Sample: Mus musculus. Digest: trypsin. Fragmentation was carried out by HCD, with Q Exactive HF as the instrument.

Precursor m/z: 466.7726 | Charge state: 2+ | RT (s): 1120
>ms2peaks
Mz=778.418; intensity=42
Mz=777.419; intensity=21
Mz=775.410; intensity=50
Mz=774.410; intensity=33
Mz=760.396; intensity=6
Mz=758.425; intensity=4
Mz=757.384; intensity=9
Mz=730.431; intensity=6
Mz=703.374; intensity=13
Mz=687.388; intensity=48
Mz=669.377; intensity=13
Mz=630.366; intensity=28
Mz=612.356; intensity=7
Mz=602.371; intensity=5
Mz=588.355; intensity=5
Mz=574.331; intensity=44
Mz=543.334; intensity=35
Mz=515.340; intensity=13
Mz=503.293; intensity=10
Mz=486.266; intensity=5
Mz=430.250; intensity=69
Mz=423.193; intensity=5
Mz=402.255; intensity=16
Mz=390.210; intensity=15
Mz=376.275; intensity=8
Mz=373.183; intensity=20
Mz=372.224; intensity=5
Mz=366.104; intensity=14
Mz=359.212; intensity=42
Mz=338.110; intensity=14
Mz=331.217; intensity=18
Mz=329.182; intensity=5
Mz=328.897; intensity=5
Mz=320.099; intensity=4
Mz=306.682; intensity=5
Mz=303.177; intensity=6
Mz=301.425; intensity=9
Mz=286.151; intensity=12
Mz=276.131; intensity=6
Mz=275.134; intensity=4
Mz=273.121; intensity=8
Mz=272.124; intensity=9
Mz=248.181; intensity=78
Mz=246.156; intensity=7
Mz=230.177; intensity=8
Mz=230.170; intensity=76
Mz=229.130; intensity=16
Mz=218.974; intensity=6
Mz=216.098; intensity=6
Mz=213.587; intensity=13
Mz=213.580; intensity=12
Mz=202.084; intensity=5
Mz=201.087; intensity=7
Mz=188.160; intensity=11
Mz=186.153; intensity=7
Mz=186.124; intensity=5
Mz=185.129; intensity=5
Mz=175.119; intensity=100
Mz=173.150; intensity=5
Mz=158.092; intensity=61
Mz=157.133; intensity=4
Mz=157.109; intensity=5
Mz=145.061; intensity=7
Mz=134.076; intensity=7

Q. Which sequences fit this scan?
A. (+229.16)-EALSGAR, very high

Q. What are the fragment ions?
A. y1 = 175.12, tag ion = 230.17, b2 = 430.25, y1-NH3 = 158.09, b5 = 687.39, y6 = 574.33, b1 = 359.21, b3 = 543.33, b4 = 630.37, y4-NH3 = 373.18, a1 = 331.22, y2-NH3 = 229.13, a2 = 402.26, y4 = 390.21, a3 = 515.34, b5-H2O = 669.38, y3-NH3 = 286.15, y5 = 503.29, b4-H2O = 612.36, y2 = 246.16, int SG = 145.06, int SGA = 216.10, a6 = 730.43, y3 = 303.18, int ALSG = 329.18, y5-NH3 = 486.27, a4 = 602.37, y1-H2O = 157.11, int AL = 185.13, int AL-CO = 157.13, b6 = 758.43